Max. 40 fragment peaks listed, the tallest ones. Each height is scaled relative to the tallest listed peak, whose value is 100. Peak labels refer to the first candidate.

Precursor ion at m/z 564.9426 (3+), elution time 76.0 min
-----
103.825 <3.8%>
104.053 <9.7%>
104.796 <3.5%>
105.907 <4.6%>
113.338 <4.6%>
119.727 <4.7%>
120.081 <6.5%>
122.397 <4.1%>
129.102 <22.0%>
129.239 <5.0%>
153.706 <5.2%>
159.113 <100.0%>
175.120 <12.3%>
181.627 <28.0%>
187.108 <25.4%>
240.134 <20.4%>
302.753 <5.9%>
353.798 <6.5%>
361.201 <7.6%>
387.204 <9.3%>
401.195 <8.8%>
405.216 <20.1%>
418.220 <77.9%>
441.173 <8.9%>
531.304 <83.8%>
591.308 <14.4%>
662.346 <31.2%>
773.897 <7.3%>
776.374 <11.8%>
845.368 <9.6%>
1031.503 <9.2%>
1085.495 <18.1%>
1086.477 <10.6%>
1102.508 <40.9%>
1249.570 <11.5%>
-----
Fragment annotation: 159.113 (a2) | 531.304 (y4) | 418.220 (y3) | 1102.508 (y9) | 662.346 (y5) | 187.108 (b2) | 405.216 (EKF internal) | 1085.495 (y9-NH3) | 591.308 (b5) | 175.120 (y1) | 776.374 (y6) | 1249.570 (y10) | 104.053 (M immonium) | 387.204 (EKF-H2O internal) | 441.173 (PDNN internal) | 401.195 (y3-NH3) | 361.201 (y2) | 120.081 (F immonium)
Assignment: SVEKFPDNNMLGWR
How sure: 99%
Elemental formula: C75H113N21O22S
Monoisotopic mass: 1691.8090 Da
Mass error: -1.8 ppm
Intensity explained: 76%
Backbone bonds with an ion: 9 of 13
Neutral mass: 1691.806 Da

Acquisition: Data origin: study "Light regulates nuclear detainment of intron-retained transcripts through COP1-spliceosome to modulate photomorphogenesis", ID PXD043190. Species: Arabidopsis thaliana. The sample: genotype: DCS3 overexpression (HA tag); treatment: immunoprecipitation bait DCS3 (HA tag). The protein sample was treated with trypsin for digestion. Precursors were fragmented using HCD; instrument: Orbitrap Fusion.